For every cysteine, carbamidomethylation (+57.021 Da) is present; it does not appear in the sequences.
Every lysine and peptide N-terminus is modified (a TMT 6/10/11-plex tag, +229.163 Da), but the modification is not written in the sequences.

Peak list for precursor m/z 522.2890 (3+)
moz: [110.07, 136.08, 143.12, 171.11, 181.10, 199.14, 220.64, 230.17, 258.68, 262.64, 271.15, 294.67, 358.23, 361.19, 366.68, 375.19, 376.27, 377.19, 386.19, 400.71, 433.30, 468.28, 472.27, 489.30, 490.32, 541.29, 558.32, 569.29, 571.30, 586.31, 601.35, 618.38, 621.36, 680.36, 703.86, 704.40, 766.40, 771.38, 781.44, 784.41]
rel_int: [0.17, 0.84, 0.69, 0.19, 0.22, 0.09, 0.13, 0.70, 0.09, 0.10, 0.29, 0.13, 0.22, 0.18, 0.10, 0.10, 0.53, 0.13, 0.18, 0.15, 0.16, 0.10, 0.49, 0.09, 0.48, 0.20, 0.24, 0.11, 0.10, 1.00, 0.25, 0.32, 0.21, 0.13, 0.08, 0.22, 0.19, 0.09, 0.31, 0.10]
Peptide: QNNPTYQNK (99%)
Mods: only the fixed ones; Calculated mass: 1563.8411 Da; Precursor mass error: +2.6 ppm; Intensity explained: 57%; Cleavages seen: 7 of 8; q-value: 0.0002; Stretches of unproven order: P4-T5
Explained peaks: imm(Y) = 136.08, tag ion = 230.17, b1 = 358.23, y1 = 376.27, b2 = 472.27, y2 = 490.32, a3 = 558.32, b3-NH3 = 569.29, b3 = 586.31, y3-NH3 = 601.35, y3 = 618.38, b5-H2O = 766.40, y4 = 781.44, b5 = 784.41

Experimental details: The sample was prepared from Drosophila melanogaster. Recorded for this sample: material: embryos; time: 18-24 h after egg laying; extract: anti-HA immunoprecipitation; mixed conditions: BRWD3-HA IP and Oregon-R control IP, 3 replicates each. Proteolysis: trypsin. How were the spectra acquired? On Orbitrap Fusion, using HCD.